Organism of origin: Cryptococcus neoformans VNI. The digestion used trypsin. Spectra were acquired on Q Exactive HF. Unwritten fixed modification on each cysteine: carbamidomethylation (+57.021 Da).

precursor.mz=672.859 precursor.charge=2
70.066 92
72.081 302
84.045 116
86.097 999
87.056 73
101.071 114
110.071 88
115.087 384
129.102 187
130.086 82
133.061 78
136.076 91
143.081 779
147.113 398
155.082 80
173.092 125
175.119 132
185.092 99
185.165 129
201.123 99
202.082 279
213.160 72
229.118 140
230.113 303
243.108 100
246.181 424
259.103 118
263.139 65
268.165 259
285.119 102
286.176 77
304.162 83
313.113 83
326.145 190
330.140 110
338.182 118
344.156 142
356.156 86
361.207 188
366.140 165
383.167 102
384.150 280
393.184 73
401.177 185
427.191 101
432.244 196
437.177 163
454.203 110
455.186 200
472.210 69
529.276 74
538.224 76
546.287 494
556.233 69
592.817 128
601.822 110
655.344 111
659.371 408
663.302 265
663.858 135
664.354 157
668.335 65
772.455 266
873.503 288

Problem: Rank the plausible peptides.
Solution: AASNGATLLNADVK
Reliability: 99%

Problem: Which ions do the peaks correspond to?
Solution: {"86.097": "immonium L/I", "143.081": "b(2)+", "546.287": "y(5)+", "246.181": "y(2)+", "659.371": "y(6)+", "147.113": "y(1)+", "115.087": "a(2)+", "230.113": "b(3)+", "72.081": "immonium V", "873.503": "y(8)+", "384.150": "b(5)-NH3+", "202.082": "internal-SN", "772.455": "y(7)+", "268.165": "internal-ATL-H2O", "455.186": "b(6)-NH3+", "432.244": "y(4)+", "326.145": "b(4)-H2O+", "361.207": "y(3)+", "129.102": "y(1)-H2O+", "401.177": "b(5)+", "664.354": "prec-H2O++ isotope", "344.156": "b(4)+", "663.858": "prec-H2O++", "592.817": "y(12)-H2O++", "173.092": "internal-AT", "259.103": "internal-SNG", "330.140": "internal-ASNG", "601.822": "y(12)++", "454.203": "b(6)-H2O+", "383.167": "b(5)-H2O+", "243.108": "internal-NGA", "130.086": "y(1)-NH3+", "155.082": "internal-AT-H2O", "286.176": "internal-ATL", "87.056": "immonium N", "556.233": "b(7)-NH3+", "472.210": "b(6)+", "668.335": "b(8)-H2O+"}

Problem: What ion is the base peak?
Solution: At m/z 86.097: immonium L/I, corresponding to the immonium ion of leucine or isoleucine.

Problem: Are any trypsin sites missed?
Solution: The peptide contains none.